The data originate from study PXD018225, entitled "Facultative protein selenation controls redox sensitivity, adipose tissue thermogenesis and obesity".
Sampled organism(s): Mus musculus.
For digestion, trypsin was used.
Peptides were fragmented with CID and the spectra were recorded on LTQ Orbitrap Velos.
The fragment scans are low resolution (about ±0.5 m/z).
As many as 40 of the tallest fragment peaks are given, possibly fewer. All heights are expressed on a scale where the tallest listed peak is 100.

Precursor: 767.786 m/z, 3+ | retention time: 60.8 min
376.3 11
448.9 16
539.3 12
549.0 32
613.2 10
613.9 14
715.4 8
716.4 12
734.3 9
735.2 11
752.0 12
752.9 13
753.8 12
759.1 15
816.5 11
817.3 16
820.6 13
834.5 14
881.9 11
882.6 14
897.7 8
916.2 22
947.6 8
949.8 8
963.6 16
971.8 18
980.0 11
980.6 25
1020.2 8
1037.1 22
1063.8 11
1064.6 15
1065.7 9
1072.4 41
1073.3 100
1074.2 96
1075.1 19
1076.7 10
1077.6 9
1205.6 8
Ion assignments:
m/z 376.3: y(1) +K(tmt)
m/z 539.3: y(2) +Y
m/z 448.9: y(3)++ +K(tmt)
m/z 549.0: y(5)++ +AE
m/z 613.9: y(6)++ +E
m/z 734.3: y(8)++ +IE
m/z 916.2: y(11)++ +SIY
m/z 980.0: y(12)++ +Q
m/z 834.5: b(5)
m/z 947.6: b(6) +I
m/z 1076.7: b(7) +E
m/z 1205.6: b(8) +E
m/z 881.9: b(11)++ +AEK(tmt)
m/z 963.6: b(12)++ +Y
m/z 1077.6: b(7) isotope
Putative IDs:
1. (tmt)-LQSIYIEEAEK(tmt)YK(tmt) | almost certain, 99%
Modified residues: a TMT 6/10/11-plex tag on the N-terminus, a TMT 6/10/11-plex tag on K11 and a TMT 6/10/11-plex tag on K13
Molecular formula: C98[13C]12H176N19[15N]3O30
Backbone bonds with an ion: 9 of 12
Source protein: Microtubule-associated tumor suppressor 1 homolog (Mtus1, Q5HZI1)
Position in protein: 958-970
Taxon: Mus musculus
Neutral mass: 2300.336 Da
Order not shown by the fragments: S3-Y5, A9-E10